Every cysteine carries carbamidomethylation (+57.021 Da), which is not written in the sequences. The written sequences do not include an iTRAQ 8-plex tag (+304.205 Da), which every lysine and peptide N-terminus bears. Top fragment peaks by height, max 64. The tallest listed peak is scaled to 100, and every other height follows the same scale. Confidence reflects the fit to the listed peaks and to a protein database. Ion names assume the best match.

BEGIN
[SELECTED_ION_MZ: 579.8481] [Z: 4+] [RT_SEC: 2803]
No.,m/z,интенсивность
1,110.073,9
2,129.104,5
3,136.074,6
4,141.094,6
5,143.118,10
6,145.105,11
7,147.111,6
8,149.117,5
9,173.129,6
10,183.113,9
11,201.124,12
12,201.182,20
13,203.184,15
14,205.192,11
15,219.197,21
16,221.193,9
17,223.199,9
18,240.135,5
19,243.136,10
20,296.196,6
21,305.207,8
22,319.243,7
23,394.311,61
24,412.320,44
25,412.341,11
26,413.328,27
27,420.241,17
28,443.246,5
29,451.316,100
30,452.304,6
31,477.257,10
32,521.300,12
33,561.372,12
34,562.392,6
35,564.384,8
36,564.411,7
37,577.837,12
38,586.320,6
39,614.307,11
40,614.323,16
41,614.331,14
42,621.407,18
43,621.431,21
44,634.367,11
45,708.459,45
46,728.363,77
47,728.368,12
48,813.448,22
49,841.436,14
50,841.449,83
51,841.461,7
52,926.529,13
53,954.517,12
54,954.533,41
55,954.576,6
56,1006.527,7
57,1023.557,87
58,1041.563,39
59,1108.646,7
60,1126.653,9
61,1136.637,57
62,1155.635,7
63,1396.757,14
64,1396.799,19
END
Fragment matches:
mz,ion
110.073,imm. H
173.129,internal IS-CO
183.113,internal IS-H2O
201.124,internal IS
243.136,internal LE
420.241,b1
451.316,y1
477.257,b2
564.411,y2
577.837,b8²⁺
586.320,a3
614.323,b3
621.431,y3
634.367,b9²⁺
708.459,y4
728.363,b4
841.449,b5
954.533,b6
1023.557,b7-H2O
1041.563,b7
1136.637,b8-H2O
1396.757,b10
Proposed peptide: DGHNLISLLEVLSGIK
Confidence: 99%
Modified residues: only the fixed ones | Chemical formula: C90[13C]14H178N26[15N]2O30 | Mass error: -1.8 ppm | Matched intensity: 56% | Bonds covered: 14 of 15 | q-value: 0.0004 | Protein: Microtubule actin crosslinking factor 1 (MACF1, A0ABI8AGN4) | Species: Felis catus | Precursor neutral mass: 2315.363 Da | Residues whose order the peaks leave open: V11-L12

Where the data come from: The specimen is from Felis catus. The sample: time: 7 days post-infection. Enzymatic digestion was performed using trypsin. The spectra were recorded on TripleTOF 5600.